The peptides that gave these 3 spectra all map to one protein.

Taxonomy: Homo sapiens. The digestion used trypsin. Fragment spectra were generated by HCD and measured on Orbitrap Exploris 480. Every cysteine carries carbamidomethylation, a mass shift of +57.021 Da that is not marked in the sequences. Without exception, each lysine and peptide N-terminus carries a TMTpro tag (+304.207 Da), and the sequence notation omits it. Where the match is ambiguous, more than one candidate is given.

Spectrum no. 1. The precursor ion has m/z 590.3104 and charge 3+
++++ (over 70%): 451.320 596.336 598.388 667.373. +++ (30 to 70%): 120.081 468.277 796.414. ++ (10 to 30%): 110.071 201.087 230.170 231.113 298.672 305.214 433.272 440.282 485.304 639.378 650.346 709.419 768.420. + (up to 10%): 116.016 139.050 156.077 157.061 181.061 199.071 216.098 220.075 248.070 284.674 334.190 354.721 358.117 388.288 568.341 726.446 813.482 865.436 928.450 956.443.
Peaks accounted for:
- 451.320: y1
- 598.388: y2
- 726.446: y3
- 813.482: y4
- 468.277: b1
- 596.336: b2
- 667.373: b3
- 796.414: b4
- 956.443: b5
- 709.419: y3-NH3
- 650.346: b3-NH3
- 440.282: a1
- 568.341: a2
- 639.378: a3
- 768.420: a4
- 928.450: a5
- 201.087: internal-AE
- 216.098: internal-SQ
- 220.075: internal-CS-CO
- 248.070: internal-CS
- 120.081: imm. F
- 305.214: intact tag
Possible peptides:
* YQAECSQFK [0.99]

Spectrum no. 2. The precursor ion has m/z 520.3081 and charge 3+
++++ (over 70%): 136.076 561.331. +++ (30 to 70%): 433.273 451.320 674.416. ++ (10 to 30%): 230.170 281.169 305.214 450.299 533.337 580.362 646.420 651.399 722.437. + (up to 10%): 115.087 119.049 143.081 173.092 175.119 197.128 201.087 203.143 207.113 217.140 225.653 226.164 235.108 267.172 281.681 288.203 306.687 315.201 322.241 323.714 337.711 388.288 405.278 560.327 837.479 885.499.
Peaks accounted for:
- 451.320: y1
- 226.164: y1^2+
- 580.362: y2
- 651.399: y3
- 722.437: y4
- 885.499: y5
- 433.273: b1
- 561.331: b2
- 674.416: b3
- 837.479: b4
- 281.681: y2-H2O^2+
- 405.278: a1
- 533.337: a2
- 646.420: a3
- 115.087: internal-AA-CO
- 143.081: internal-AA
- 173.092: internal-AE-CO
- 201.087: internal-AE
- 207.113: internal-YA-CO
- 235.108: internal-YA
- 136.076: imm. Y
- 305.214: intact tag
Possible peptides:
* QQIYAAEK [0.99]

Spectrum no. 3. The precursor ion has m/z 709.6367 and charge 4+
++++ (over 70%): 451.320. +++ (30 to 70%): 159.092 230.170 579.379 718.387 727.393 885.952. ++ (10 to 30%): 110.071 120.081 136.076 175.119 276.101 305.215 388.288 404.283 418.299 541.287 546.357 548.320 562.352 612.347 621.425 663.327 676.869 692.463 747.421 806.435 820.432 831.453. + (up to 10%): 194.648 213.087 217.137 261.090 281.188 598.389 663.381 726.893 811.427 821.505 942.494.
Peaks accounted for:
- 451.320: y1
- 579.379: y2
- 692.463: y3
- 821.505: y4
- 663.327: b3
- 548.320: b4^2+
- 612.347: b5^2+
- 676.869: b6^2+
- 727.393: b7^2+
- 820.432: b8^2+
- 885.952: b9^2+
- 942.494: b10^2+
- 562.352: y2-NH3
- 718.387: b7-H2O^2+
- 811.427: b8-H2O^2+
- 261.090: internal-ME
- 159.092: imm. W
- 305.215: intact tag
Possible peptides:
* ENDKQETWMLMELQK [0.99]

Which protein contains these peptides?
Desmoplakin (DSP, P15924).